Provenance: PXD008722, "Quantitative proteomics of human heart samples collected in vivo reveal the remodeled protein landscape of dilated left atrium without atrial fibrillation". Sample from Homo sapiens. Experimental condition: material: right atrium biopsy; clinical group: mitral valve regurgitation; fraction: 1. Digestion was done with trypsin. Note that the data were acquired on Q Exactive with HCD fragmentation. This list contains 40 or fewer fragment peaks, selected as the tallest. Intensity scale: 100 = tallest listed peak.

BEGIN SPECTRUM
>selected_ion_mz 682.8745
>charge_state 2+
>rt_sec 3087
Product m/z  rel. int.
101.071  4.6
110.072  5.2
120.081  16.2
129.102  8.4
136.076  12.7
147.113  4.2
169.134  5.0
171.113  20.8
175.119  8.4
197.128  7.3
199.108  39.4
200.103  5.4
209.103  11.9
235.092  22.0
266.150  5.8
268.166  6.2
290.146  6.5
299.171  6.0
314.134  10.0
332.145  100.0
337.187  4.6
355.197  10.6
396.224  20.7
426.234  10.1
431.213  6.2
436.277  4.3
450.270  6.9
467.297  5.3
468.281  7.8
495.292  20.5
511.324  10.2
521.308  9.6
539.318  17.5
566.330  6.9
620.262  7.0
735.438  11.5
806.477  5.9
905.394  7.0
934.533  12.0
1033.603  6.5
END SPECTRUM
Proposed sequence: APSVALPVAQVPTD, firm
Modified residues: none
Monoisotopic mass: 1363.7347 Da
Mass error: -0.2 ppm
Matched intensity: 77%
Bonds covered: 8 of 13
Protein: Heat shock protein beta-6 (HSPB6, O14558)
Species: Homo sapiens
Precursor neutral mass: 1363.734 Da
Specificity: one end was not made by the enzyme
Residues the ladder does not order: A1-V4, P7-V8, T13-D14
Peak identities:
* 101.071 = imm(Q)
* 169.134 = int. PV-28
* 171.113 = int. VA
* 197.128 = int. PV
* 199.108 = int. PT
* 200.103 = int. AQ
* 235.092 = y2
* 268.166 = int. PVA
* 299.171 = int. VAQ
* 314.134 = y3-18
* 332.145 = y3
* 337.187 = b4-18
* 355.197 = b4
* 396.224 = int. PVAQ
* 426.234 = b5
* 431.213 = y4
* 468.281 = int. PSVAL
* 495.292 = int. PVAQV
* 511.324 = a6
* 521.308 = b6-18
* 539.318 = b6
* 735.438 = b8
* 806.477 = b9
* 934.533 = b10
* 1033.603 = b11